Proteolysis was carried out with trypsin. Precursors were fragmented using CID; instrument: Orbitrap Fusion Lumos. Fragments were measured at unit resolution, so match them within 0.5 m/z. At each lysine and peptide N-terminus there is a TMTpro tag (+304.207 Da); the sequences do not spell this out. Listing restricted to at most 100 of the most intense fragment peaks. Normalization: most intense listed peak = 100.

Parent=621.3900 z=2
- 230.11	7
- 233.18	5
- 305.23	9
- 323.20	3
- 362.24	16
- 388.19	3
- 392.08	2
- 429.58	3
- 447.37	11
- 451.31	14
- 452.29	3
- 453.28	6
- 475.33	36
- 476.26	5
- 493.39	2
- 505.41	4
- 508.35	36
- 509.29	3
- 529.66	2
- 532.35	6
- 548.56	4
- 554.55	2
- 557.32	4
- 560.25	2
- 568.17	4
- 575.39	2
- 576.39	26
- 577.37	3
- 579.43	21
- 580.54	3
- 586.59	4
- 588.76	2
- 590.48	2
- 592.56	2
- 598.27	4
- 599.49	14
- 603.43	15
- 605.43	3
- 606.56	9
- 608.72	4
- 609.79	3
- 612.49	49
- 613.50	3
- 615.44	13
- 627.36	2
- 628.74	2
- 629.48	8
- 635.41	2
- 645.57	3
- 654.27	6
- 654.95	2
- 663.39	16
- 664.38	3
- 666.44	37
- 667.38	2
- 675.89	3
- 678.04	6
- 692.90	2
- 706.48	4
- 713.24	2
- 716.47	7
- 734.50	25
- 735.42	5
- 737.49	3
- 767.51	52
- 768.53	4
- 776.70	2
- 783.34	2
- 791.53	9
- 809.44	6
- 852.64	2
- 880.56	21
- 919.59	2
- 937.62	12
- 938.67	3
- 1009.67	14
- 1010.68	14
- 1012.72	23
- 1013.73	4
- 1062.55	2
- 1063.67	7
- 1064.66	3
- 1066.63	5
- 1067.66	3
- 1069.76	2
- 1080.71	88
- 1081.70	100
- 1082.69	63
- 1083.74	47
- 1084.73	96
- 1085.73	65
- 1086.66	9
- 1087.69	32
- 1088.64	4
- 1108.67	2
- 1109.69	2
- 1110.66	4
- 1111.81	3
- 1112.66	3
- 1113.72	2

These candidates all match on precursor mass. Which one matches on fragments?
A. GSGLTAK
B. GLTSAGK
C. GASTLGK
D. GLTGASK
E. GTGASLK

Answer: B, GLTSAGK. Compare the matched b and y ions: 4 for A, 12 for B, 7 for C, 9 for D and 5 for E.

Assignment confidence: 0.98
Explained peaks:
362.24	b1
447.37	a2
451.31	y1
452.29	y1 13C
475.33	b2
476.26	b2 13C
508.35	y2
509.29	y2 13C
576.39	b3
577.37	b3 13C
579.43	y3
580.54	y3 13C
612.49	p-H2O++
635.41	a4
663.39	b4
664.38	b4 13C
666.44	y4
667.38	y4 13C
706.48	a5
716.47	b5-H2O
734.50	b5
735.42	b5 13C
767.51	y5
768.53	y5 13C
791.53	b6
880.56	y6